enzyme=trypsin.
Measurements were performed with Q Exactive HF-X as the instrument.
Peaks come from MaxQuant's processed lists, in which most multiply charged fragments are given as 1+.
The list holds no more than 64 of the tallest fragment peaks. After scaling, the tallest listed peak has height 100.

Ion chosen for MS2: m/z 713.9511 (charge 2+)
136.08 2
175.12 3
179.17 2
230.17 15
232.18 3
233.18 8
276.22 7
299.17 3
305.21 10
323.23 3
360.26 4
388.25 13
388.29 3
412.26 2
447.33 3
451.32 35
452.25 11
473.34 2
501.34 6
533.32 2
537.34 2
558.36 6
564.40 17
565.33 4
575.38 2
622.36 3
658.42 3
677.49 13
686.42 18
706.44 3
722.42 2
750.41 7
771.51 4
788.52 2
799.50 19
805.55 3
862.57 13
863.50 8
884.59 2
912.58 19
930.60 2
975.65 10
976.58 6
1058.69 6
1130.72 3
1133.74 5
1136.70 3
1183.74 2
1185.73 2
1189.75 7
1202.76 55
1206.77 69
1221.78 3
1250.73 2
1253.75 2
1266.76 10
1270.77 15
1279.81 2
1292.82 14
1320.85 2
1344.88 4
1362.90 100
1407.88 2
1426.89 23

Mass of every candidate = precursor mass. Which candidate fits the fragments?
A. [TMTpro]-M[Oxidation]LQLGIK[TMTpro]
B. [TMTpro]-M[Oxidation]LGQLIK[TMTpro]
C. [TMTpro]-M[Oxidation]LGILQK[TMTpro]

The answer is B.

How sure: 99%
Peaks accounted for: 451.32 is y(1); 1426.89 is precursor; 799.50 is b(5)-CH4SO; 912.58 is b(6)-CH4SO; 686.42 is b(4)-CH4SO; 564.40 is y(2); 862.57 is y(5); 677.49 is y(3); 452.25 is b(1); 975.65 is y(6); 305.21 is whole tag; 863.50 is b(5); 750.41 is b(4); 501.34 is b(2)-CH4SO; 976.58 is b(6); 558.36 is b(3)-CH4SO; 565.33 is b(2); 805.55 is y(4); 622.36 is b(3); 299.17 is internal-LGQ; 537.34 is a(2); 788.52 is y(4)-NH3; 412.26 is internal-LGQL; 722.42 is a(4)